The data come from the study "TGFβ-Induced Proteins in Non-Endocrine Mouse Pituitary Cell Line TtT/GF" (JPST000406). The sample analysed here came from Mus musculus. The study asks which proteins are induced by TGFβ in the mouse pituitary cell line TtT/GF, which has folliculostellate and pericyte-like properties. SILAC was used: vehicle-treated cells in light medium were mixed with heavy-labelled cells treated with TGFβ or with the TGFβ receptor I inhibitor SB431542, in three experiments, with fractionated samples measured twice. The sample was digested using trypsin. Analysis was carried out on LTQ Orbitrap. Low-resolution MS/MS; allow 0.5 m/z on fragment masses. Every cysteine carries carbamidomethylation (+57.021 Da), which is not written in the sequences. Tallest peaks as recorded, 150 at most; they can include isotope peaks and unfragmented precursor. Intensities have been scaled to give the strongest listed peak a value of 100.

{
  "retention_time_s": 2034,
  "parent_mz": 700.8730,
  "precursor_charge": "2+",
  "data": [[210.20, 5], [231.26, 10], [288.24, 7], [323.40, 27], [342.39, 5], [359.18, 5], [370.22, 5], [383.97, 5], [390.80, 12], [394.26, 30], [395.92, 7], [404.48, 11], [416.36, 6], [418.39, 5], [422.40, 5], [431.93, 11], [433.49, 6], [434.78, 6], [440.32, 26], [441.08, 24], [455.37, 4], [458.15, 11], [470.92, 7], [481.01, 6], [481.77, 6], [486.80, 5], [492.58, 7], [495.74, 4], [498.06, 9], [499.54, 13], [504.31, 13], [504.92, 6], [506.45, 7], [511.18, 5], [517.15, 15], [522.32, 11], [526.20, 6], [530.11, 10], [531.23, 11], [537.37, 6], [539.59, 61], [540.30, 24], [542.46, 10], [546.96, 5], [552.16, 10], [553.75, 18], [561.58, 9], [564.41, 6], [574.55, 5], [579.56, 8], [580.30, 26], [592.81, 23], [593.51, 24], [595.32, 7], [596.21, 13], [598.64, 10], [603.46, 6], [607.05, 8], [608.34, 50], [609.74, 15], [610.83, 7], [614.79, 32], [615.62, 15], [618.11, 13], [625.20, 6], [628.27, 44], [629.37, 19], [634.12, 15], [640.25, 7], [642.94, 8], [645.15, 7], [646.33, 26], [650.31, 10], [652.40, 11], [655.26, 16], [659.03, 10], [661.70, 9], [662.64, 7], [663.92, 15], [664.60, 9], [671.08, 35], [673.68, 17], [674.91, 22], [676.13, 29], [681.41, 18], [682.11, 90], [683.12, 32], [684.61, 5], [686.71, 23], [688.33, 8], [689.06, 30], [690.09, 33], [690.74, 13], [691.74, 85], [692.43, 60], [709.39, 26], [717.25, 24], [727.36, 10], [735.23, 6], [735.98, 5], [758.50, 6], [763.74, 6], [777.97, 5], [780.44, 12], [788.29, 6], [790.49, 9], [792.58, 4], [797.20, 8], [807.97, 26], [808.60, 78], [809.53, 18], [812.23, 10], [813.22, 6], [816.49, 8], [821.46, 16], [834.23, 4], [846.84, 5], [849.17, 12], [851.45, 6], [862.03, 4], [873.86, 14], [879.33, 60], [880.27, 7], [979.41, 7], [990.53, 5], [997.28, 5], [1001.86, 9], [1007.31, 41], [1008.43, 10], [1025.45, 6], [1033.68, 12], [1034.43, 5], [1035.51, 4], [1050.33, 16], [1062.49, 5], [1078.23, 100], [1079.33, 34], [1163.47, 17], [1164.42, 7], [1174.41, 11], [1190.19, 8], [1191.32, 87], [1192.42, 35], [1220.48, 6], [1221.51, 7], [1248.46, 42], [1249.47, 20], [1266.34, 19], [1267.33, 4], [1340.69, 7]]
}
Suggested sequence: R[Label:13C(6)]QCEEVAQALGK[Label:13C(6)]
Estimated confidence: 99%
PTMs: a heavy SILAC label on R1 and a heavy SILAC label on K12
Backbone bonds with an ion: 7 of 11
Source protein: Galactokinase (Galk1, Q9R0N0)
Position in protein: 241-252
Precursor neutral mass: 1399.731 Da
Order taken from the database: R1-E4, V6-A7
Fragment matches: 210.20 [y2+], 394.26 [y4+], 504.31 [y5-H2O+ or b8++], 522.32 [y5+], 539.59 [b9++], 552.16 [a4+], 580.30 [b4+], 691.74 [precursor-H2O++], 692.43 [y7+], 709.39 [b5+], 821.46 [y8+], 879.33 [b7+], 880.27 [b7+ isotope], 1007.31 [b8+], 1008.43 [b8+ isotope], 1078.23 [b9+], 1079.33 [b9+ isotope], 1174.41 [b10-NH3+], 1191.32 [b10+], 1192.42 [b10+ isotope], 1221.51 [y11-NH3+], 1248.46 [b11+], 1249.47 [b11+ isotope]